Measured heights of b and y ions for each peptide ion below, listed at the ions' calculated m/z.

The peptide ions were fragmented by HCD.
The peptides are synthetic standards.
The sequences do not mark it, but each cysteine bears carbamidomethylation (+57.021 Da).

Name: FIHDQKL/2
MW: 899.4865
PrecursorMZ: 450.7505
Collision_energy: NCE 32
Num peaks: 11
132.102 250 y1
260.197 240 y2
261.160 70 b2
320.674 779 y5 2+
377.216 170 y6 2+
388.255 170 y3
398.219 270 b3
503.282 250 y4
513.246 380 b4
640.341 999 y5
753.425 90 y6

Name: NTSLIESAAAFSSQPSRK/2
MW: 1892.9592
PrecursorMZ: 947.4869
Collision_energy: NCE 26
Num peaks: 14
216.098 333 b2
416.214 333 b4
487.299 500 y4
529.298 166 b5
789.421 333 y7
796.426 166 y15 2+
839.942 333 y16 2+
936.490 666 y8
1007.527 500 y9
1078.564 666 y10
1149.601 333 y11
1236.633 833 y12
1365.676 999 y13
1478.760 500 y14

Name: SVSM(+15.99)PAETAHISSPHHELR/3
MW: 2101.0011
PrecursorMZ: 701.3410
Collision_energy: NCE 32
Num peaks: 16
175.119 90 y1
187.108 160 b2
274.140 120 b3
288.203 90 y2
417.246 60 y3
606.815 110 y10 2+
642.334 90 y11 2+
757.379 70 y13 2+
788.416 130 y6
792.898 110 y14 2+
841.424 999 y15 2+
914.942 40 y16 2+
958.458 100 y17 2+
962.480 270 y8
1075.564 140 y9
1212.623 80 y10

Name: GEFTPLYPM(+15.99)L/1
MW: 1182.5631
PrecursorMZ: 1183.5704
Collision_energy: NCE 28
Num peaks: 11
279.137 50 y2
334.140 20 b3
376.190 999 y3
435.187 60 b4
539.253 260 y4
645.324 100 b6
749.390 320 y6
808.388 330 b7
850.438 30 y7
905.440 10 b8
1052.476 10 b9

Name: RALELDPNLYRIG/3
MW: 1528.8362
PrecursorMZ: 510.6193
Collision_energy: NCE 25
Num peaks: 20
189.123 40 y2
235.640 20 b4 2+
311.190 40 y5 2+
341.230 60 b3
345.224 70 y3
349.695 40 b6 2+
398.222 50 b7 2+
416.737 989 y7 2+
455.243 30 b8 2+
470.272 310 b4
474.251 30 y8 2+
508.288 430 y4
511.785 40 b9 2+
583.356 190 b5
621.372 250 y5
671.367 50 b11 2+
698.383 999 b6
735.415 170 y6
832.468 200 y7
909.479 190 b8

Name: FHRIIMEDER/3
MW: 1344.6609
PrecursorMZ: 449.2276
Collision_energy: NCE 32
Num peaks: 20
175.119 280 y1
221.121 90 b3 2+
277.664 100 b4 2+
285.135 110 b2
304.162 999 y2
334.206 120 b5 2+
399.726 30 b6 2+
419.188 150 y3
441.236 230 b3
464.247 20 b7 2+
521.761 40 b8 2+
531.274 200 y8 2+
548.231 260 y4
554.320 170 b4
599.803 539 y9 2+
667.404 140 b5
679.272 360 y5
792.356 90 y6
798.444 20 b6
905.440 50 y7

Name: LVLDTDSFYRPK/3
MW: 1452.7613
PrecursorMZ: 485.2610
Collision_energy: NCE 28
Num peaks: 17
213.160 470 b2
244.166 110 y2
326.244 10 b3
355.703 20 y5 2+
399.219 60 y6 2+
400.267 70 y3
456.732 30 y7 2+
507.256 270 y8 2+
563.330 120 y4
564.770 260 y9 2+
621.312 999 y10 2+
670.846 170 y11 2+
710.398 60 y5
797.430 80 y6
912.457 60 y7
1013.505 60 y8
1128.532 60 y9

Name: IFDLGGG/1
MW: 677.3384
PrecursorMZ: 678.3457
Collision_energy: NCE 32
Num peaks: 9
133.061 30 y2
190.082 120 y3
261.160 170 b2
303.166 90 y4
376.187 999 b3
418.193 40 y5
489.271 20 b4
546.292 30 b5
565.262 20 y6

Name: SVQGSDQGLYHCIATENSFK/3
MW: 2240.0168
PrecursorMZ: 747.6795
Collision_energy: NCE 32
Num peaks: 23
147.113 273 y1
187.108 768 b2
294.181 294 y2
315.166 200 b3
372.188 32 b4
381.213 231 y3
495.256 284 y4
603.782 326 y10 2+
624.299 137 y5
685.314 294 y11 2+
725.346 421 y6
741.856 63 y12 2+
770.367 599 y13 2+
796.384 610 y7
834.396 168 y14 2+
891.909 179 y15 2+
909.468 273 y8
935.425 305 y16 2+
963.936 999 y17 2+
1027.965 137 y18 2+
1069.498 442 y9
1206.557 305 y10
1369.620 126 y11

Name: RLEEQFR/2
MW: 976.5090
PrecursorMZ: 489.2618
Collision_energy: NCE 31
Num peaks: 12
175.119 969 y1
270.192 130 b2
322.187 90 y2
328.672 50 b5 2+
399.235 490 b3
450.246 490 y3
528.278 679 b4
579.289 490 y4
656.336 849 b5
708.331 509 y5
803.405 500 b6
821.415 999 y6

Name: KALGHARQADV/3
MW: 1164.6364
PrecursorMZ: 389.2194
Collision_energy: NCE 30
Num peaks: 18
118.086 775 y1
200.139 82 b2
233.113 367 y2
254.156 122 b5 2+
313.223 41 b3
370.245 143 b4
398.707 510 y7 2+
427.217 489 y8 2+
431.754 143 b8 2+
467.272 184 b9 2+
483.759 367 y9 2+
507.304 61 b5
519.278 836 y10 2+
524.786 877 b10 2+
588.310 326 y5
659.347 999 y6
796.406 82 y7
853.427 510 y8